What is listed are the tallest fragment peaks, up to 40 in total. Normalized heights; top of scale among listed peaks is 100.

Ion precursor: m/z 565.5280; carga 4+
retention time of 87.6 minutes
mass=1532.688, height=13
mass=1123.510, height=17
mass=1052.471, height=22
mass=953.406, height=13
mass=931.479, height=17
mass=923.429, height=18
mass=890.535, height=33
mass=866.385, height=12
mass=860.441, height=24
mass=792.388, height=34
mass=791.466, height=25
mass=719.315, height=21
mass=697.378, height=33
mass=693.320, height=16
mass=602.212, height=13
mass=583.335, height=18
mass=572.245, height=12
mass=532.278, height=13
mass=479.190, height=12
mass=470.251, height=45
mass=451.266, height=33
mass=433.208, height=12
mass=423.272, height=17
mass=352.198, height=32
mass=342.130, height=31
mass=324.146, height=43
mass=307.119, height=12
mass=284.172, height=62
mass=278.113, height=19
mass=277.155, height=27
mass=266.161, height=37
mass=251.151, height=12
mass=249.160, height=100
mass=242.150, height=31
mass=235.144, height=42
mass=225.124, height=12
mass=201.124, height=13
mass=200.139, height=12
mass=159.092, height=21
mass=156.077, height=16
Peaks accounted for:
y2+ +HK: 284.17
y3+ +W: 470.25
y4+ +I: 583.34
y5+ +N: 697.38
y6+ +Y: 860.44
y7+ +A: 931.48
y12+: 1532.69
b2+ +LY: 277.16
y2-H2O+: 266.16
a2+: 249.16
int PED: 342.13
int TIH: 352.20
int VTIH: 451.27
int HPED: 479.19
int PEDME: 602.21
imm(W): 159.09
Potential peptides:
1. LYVTIHPEDMEAYNIWHK: highly likely, 90%
Mods: none
Molecular formula: C105H151N25O29S
Calculated mass: 2258.0830 Da
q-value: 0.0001
Source protein: Alanine--tRNA ligase (alaS, P67010)
Position in protein: 125-142
Protein's organism: Staphylococcus aureus
Order taken from the database: L1-Y2, V3-H6, P7-E11, H17-K18

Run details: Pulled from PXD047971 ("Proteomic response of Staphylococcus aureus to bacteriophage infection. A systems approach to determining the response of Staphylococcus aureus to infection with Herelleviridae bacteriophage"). The sample originates from Staphylococcus aureus. Sample conditions: strain: SA191REV (sequence type 239); material: cells; medium: LB. Digestion was done with trypsin. What were the spectra measured on? Q Exactive HF.